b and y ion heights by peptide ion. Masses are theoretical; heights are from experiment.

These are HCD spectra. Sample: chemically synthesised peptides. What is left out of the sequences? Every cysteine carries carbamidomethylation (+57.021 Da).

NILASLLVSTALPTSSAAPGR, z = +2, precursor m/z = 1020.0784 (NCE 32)
175.119	10	y1
228.134	19	b2
329.193	38	y3
341.218	16	b3
400.230	9	y4
412.255	6	b4
499.287	6	b5
612.372	14	b6
725.456	18	b7
824.524	15	b8
843.432	100	y9
911.556	4	b9
956.516	46	y10
1027.553	32	y11
1128.601	29	y12
1215.633	74	y13
1314.701	49	y14
1427.785	37	y15
1540.869	12	y16
1627.901	14	y17

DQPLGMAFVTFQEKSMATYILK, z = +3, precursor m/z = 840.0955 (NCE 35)
147.113	80	y1
244.093	100	b2
260.197	58	y2
341.146	29	b3
373.281	11	y3
536.344	15	y4
637.392	19	y5
780.411	22	y13++
829.945	31	y14++
839.470	83	y7
903.479	18	y15++
926.502	34	y8
938.997	19	y16++
1033.028	62	y18++
1089.571	29	y19++
1138.097	38	y20++
1311.698	20	y11

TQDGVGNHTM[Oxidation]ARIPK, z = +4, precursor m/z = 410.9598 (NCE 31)
147.113	34	y1
230.114	20	b2
244.166	30	y2
323.848	5	y8+++
345.140	2	b3
357.250	2	y3
366.215	2	y6++
380.870	18	y10+++
413.892	11	y11+++
416.739	11	y7++
432.900	13	y12+++
471.242	7	y13+++
485.269	29	y8++
542.290	12	y9++
570.801	100	y10++
584.388	9	y5
620.335	15	y11++
648.846	14	y12++
706.359	5	y13++
731.423	6	y6
832.471	14	y7
969.530	2	y8

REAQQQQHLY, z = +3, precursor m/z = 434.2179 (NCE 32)
182.081	29	y1
243.127	10	b4++
286.151	54	b2
295.165	4	y2
307.156	4	b5++
357.188	100	b3
432.224	23	y3
485.247	82	b4
503.744	3	b8++
560.283	7	y4
560.286	7	b9++
613.305	20	b5
688.341	4	y5
741.364	5	b6
869.422	6	b7

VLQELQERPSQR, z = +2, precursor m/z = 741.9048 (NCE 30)
175.119	74	y1
213.160	12	b2
341.218	13	b3
470.261	35	b4
487.262	100	y4
498.777	8	b8++
507.278	86	y8++
571.799	7	y9++
583.345	8	b5
635.829	13	y10++
643.363	62	y5
692.371	13	y11++
711.404	8	b6
840.446	28	b7
996.547	86	b8
1308.691	35	b11